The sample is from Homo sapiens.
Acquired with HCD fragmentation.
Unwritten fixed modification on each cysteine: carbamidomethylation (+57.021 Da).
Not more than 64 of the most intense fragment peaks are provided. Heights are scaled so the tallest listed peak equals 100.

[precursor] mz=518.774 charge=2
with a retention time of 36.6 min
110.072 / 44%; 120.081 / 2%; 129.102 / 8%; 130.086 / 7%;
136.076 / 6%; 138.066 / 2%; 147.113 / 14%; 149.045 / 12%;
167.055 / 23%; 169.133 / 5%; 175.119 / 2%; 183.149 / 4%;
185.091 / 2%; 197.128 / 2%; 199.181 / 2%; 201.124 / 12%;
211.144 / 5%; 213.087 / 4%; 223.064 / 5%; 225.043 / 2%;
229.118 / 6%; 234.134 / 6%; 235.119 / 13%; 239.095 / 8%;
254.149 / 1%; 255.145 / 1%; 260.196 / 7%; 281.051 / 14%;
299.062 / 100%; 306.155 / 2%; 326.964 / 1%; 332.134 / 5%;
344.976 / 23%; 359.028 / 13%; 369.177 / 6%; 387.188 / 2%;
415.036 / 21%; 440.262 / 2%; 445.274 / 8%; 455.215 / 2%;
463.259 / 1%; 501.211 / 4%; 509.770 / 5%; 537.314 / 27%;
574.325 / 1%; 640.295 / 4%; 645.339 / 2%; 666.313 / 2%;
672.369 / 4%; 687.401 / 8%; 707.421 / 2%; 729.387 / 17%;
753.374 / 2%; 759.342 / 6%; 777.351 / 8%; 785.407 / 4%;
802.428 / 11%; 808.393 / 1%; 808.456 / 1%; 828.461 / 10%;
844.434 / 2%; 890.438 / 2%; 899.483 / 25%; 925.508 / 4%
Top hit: HPDLEGQLK
Confidence: very strong
Lower-ranked matches: nothing close
PTMs: none; Molecular formula: C45H73N13O15; Cleavages seen: 7 of 8; Protein's organism: Homo sapiens; Neutral mass: 1035.533 Da; Residues whose order the peaks leave open: G6-Q7
Peak annotations:
m/z 110.072: imm. H
m/z 129.102: y1-H2O
m/z 130.086: y1-NH3
m/z 147.113: y1
m/z 235.119: b2
m/z 260.196: y2
m/z 332.134: b3-H2O
m/z 445.274: y4
m/z 455.215: internal-PDLE
m/z 509.770: precursor-H2O++
m/z 574.325: y5
m/z 640.295: internal-PDLEGQ
m/z 687.401: y6
m/z 759.342: b7-H2O
m/z 777.351: b7
m/z 785.407: y7-NH3
m/z 802.428: y7
m/z 890.438: b8
m/z 899.483: y8